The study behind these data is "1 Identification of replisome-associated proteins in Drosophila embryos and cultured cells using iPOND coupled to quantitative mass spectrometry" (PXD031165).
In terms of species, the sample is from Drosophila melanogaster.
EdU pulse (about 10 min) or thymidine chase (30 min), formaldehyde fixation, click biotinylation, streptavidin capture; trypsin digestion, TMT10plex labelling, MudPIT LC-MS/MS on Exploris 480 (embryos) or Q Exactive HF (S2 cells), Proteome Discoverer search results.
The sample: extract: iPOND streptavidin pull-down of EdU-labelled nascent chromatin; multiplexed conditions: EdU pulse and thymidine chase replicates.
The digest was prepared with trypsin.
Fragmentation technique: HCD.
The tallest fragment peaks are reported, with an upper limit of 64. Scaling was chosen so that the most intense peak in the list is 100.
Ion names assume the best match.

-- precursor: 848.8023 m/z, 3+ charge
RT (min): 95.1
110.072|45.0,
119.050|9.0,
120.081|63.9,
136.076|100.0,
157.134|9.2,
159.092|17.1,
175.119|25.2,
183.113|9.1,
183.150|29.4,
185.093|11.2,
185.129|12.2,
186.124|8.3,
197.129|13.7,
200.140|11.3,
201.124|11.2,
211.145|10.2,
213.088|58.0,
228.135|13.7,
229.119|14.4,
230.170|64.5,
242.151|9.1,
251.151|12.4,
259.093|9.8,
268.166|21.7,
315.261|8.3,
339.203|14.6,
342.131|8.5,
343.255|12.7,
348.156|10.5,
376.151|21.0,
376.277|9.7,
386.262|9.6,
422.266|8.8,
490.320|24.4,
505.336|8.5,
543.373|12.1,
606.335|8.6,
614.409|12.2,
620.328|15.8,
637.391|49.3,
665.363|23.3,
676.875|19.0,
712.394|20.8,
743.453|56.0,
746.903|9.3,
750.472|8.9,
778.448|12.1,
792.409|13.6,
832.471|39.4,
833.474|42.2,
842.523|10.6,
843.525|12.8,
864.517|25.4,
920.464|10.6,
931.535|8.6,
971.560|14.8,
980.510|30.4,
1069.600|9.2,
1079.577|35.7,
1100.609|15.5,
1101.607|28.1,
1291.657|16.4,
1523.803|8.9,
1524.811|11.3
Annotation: {"immonium H": 110.072, "immonium F": 120.081, "immonium Y": 136.076, "a2": 157.134, "b2": 185.129, "whole tag": 230.170, "int. PDY": 376.151, "y2": 490.320, "y3": 637.391, "b6": 665.363, "y4": 750.472, "b7": 778.448, "y5": 864.517, "b9": 980.510, "b10": 1079.577, "b12": 1291.657}
Assignment: LAETIHISDVPDYLLNIFK[+229.1629]N
Conf.: 0.99
Modifications: a TMT 6/10/11-plex tag on K19
Chemical formula: C115[13C]4H187N26[15N]O34
Backbone bonds with an ion: 10 of 19
Organism: Drosophila melanogaster
Measured neutral mass: 2543.385 Da
Residues the ladder does not order: L1-A2, E3-H6, S8-D9, P11-D12, Y13-L15, K19-N20